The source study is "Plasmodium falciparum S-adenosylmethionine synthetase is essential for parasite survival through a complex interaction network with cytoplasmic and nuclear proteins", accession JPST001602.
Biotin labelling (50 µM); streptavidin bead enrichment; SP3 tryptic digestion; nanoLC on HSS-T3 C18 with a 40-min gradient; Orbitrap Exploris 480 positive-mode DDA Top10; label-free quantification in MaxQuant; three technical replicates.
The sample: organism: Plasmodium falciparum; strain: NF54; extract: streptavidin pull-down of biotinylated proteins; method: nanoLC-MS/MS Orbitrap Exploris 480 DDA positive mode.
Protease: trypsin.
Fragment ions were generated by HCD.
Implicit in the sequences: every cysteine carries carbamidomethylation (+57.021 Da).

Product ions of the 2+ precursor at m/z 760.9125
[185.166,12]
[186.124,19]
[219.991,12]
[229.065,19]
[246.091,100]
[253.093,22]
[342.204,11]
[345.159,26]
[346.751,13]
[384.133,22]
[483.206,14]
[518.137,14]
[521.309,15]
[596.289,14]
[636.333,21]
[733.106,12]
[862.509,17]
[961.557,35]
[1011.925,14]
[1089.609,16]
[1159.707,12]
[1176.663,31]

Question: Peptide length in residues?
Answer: The peptide has 13 residues.

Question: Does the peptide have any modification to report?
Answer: No.

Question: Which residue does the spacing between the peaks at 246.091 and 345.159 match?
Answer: They sit 99.068 apart, and that matches valine (V) (residue mass 99.068).

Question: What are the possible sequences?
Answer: MNVSQVILDLFNK [0.99]

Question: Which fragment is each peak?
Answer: 521.309 [y4]; 636.333 [y5 +D]; 862.509 [y7 +IL]; 1176.663 [y10 +SQV]; 246.091 [b2 +MN]; 345.159 [b3 +V]; 229.065 [b2-NH3]; 342.204 [internal ILD]

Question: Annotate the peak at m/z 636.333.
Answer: m/z 636.333 represents y5, namely the last 5 residues (DLFNK), charge 1+.

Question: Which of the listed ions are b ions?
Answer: b2 and b3.

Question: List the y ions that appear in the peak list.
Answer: y4, y5, y7 and y10.

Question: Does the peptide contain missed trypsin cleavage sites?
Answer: Zero.